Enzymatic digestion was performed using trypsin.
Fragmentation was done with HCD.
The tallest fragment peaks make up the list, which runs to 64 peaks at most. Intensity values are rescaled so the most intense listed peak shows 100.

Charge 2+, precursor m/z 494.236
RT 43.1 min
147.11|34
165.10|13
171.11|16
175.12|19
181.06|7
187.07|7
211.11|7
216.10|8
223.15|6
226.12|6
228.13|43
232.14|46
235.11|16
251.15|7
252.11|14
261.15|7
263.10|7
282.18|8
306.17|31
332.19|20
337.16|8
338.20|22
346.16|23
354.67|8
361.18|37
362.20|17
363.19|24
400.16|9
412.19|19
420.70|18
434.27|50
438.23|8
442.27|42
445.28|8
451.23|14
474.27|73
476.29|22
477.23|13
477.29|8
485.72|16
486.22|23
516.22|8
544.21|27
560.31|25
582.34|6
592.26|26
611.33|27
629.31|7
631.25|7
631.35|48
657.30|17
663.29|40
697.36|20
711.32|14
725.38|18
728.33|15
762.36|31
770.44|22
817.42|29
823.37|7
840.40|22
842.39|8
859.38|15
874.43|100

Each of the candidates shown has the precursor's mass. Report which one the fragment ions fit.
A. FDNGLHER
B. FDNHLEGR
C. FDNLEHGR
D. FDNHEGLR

Option: B; peptide: FDNHLEGR.

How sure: firm, 99%
Labelled peaks: y1 175.12, y2 232.14, a2 235.11, b2 263.10, y5++ 306.17, y6-NH3++ 354.67, y3 361.18, y6++ 363.19, y7-NH3++ 412.19, y7++ 420.70, y4 474.27, precursor-NH3++ 485.72, y5 611.33, y6 725.38, y7-NH3 823.37, y7 840.40